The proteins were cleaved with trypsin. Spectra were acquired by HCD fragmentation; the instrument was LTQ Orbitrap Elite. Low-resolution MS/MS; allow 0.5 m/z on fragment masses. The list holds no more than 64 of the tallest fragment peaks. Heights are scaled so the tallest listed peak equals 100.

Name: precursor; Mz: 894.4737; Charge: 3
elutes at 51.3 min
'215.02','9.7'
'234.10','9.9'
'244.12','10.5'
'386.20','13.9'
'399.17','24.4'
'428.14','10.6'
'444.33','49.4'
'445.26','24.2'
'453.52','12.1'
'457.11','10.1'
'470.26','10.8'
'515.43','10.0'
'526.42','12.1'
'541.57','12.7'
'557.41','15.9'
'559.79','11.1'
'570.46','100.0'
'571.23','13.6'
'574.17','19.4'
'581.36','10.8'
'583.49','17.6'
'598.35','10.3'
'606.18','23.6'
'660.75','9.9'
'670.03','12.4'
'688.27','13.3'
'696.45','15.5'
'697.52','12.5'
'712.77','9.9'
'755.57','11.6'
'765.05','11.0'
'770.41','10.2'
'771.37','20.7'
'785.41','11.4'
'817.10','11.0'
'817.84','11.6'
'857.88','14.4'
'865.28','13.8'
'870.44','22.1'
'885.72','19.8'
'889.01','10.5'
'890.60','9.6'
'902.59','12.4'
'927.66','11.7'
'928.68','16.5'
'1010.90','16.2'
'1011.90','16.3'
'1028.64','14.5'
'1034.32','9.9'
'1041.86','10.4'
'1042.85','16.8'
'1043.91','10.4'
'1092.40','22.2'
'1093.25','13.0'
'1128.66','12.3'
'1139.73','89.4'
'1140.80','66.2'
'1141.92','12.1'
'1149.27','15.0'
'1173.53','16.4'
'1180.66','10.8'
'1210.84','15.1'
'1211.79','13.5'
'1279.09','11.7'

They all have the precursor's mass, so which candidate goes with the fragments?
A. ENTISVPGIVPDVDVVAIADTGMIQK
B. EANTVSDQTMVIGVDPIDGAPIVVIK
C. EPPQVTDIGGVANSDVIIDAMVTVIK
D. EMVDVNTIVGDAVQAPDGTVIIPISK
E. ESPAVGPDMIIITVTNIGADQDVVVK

Which one? D, EMVDVNTIVGDAVQAPDGTVIIPISK.

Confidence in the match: 0.99
Assigned peaks:
  234.10 y2
  444.33 y4
  557.41 y5
  870.44 y8
  927.66 y9
  1139.73 y11
  570.46 y11^2
  1210.84 y12
  670.03 y13^2
  890.60 y18^2
  574.17 b5
  688.27 b6
  902.59 b8
  1173.53 b11
  771.37 b7-18
  1140.80 y11 M+1
  1211.79 y12 M+1